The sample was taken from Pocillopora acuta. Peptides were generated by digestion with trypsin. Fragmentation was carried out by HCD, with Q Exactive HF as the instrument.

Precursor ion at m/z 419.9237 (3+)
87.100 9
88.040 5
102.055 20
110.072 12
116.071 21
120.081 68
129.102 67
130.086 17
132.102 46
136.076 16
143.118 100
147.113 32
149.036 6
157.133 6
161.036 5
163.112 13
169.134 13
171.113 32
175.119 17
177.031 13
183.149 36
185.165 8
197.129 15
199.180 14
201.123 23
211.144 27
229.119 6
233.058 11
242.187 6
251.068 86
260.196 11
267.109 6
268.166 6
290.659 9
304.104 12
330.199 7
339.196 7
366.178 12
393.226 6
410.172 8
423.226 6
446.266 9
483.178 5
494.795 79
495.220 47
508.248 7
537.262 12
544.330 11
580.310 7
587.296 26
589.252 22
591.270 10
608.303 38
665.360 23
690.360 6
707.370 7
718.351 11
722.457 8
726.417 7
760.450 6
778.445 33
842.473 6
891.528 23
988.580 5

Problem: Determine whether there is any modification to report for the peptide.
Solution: None to report.

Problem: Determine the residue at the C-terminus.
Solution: K, that is, lysine.

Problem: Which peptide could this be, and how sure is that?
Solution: GLVPLIKNFEK [99%]

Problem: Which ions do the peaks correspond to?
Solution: 147.113 y1, 423.226 y3, 537.262 y4, 665.360 y5, 778.445 y6, 891.528 y7, 446.266 y7++, 988.580 y8, 494.795 y8++, 330.199 y8+++, 544.330 y9++, 171.113 b2, 129.102 y1-H2O, 130.086 y1-NH3, 143.118 a2, 242.187 a3, 102.055 Imm-E, 120.081 Imm-F